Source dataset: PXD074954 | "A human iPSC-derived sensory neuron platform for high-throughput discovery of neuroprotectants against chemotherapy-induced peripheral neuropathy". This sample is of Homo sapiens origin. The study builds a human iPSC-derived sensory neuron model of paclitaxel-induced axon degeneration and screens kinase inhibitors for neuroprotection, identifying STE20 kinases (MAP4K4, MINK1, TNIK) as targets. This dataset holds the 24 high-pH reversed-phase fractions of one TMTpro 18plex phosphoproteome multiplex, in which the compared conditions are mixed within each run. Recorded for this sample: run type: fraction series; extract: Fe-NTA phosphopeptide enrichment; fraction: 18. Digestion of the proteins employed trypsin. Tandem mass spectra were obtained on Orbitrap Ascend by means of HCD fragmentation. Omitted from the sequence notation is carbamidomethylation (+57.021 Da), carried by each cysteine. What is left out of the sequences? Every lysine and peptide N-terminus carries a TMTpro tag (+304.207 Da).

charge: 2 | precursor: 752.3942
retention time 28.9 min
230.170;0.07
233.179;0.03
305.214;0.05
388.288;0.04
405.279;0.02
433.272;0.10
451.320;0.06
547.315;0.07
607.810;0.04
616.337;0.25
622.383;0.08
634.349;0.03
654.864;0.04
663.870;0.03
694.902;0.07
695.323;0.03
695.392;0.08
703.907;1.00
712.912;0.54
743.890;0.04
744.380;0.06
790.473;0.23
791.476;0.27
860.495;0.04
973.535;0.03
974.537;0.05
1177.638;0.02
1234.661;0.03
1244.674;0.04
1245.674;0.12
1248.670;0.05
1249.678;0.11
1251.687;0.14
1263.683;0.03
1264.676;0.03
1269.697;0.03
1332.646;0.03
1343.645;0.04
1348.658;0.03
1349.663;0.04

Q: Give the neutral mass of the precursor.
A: 1502.774 Da, i.e. (m/z − 1.00728) × 2.

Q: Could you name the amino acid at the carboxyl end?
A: Lysine, symbol K.

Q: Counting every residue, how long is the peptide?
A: 8 amino acid residues.

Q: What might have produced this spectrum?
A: QNS(ph)PAGNK
ID confidence: very strong
Close rivals: none found

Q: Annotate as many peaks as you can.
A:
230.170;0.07 none
233.179;0.03 none
305.214;0.05 tag ion
388.288;0.04 none
405.279;0.02 a1
433.272;0.10 b1
451.320;0.06 y1
547.315;0.07 b2
607.810;0.04 none
616.337;0.25 b3-H3PO4
622.383;0.08 y3
634.349;0.03 none
654.864;0.04 none
663.870;0.03 none
694.902;0.07 none
695.323;0.03 none
695.392;0.08 none
703.907;1.00 none
712.912;0.54 none
743.890;0.04 none
744.380;0.06 none
790.473;0.23 y5
791.476;0.27 none
860.495;0.04 none
973.535;0.03 y7-H3PO4
974.537;0.05 none
1177.638;0.02 none
1234.661;0.03 none
1244.674;0.04 none
1245.674;0.12 none
1248.670;0.05 none
1249.678;0.11 none
1251.687;0.14 none
1263.683;0.03 none
1264.676;0.03 none
1269.697;0.03 none
1332.646;0.03 none
1343.645;0.04 none
1348.658;0.03 none
1349.663;0.04 none

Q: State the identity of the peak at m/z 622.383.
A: The ion observed at m/z 622.383 is y3. It represents the last 3 residues (GNK), charge 1+.

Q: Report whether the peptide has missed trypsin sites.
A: None present.

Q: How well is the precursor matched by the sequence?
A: Calculated m/z: 752.3943; error: -0.1 ppm.

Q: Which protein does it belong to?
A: Ataxin-2 (ATXN2, Q99700), residues 756 to 763.